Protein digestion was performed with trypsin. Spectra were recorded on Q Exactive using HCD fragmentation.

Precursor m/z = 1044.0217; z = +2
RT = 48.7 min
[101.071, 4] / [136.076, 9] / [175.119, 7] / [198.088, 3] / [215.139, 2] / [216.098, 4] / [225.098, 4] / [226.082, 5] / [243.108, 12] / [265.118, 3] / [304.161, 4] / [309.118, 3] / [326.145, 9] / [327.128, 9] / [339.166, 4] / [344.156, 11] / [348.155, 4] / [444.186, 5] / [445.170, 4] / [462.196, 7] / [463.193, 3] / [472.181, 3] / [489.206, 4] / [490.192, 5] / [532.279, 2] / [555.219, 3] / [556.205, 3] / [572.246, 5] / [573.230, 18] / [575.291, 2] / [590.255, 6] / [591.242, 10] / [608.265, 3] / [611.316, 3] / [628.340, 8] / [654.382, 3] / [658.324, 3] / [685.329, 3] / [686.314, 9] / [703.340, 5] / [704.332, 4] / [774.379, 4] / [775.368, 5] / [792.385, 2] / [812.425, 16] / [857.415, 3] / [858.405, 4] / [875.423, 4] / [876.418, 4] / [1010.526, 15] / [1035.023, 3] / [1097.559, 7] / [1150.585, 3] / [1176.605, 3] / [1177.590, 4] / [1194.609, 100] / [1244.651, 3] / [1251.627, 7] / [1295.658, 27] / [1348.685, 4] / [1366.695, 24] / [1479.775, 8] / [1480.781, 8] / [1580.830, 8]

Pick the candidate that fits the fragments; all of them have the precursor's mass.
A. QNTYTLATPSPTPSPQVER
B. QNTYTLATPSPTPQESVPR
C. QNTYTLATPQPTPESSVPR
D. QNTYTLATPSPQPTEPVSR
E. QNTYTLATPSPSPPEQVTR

It's A: QNTYTLATPSPTPSPQVER.

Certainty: almost certain
Labelled peaks: 101.071 -> a1, 136.076 -> imm(Y), 175.119 -> y1, 198.088 -> NT-H2O internal, 215.139 -> TL internal, 216.098 -> NT internal, 225.098 -> b2-H2O, 226.082 -> b2-NH3, 243.108 -> b2, 265.118 -> TY internal, 304.161 -> y2, 326.145 -> b3-H2O, 327.128 -> b3-NH3, 344.156 -> b3, 489.206 -> b4-H2O, 490.192 -> b4-NH3, 590.255 -> b5-H2O, 591.242 -> b5-NH3, 608.265 -> b5, 611.316 -> y5-NH3, 628.340 -> y5, 703.340 -> b6-H2O, 774.379 -> b7-H2O, 775.368 -> b7-NH3, 792.385 -> b7, 812.425 -> y7, 875.423 -> b8-H2O, 1010.526 -> y9, 1035.023 -> prec-H2O^2+, 1097.559 -> y10, 1176.605 -> y11-H2O, 1177.590 -> y11-NH3, 1194.609 -> y11, 1295.658 -> y12, 1348.685 -> y13-H2O, 1366.695 -> y13, 1479.775 -> y14, 1480.781 -> y14 M+1, 1580.830 -> y15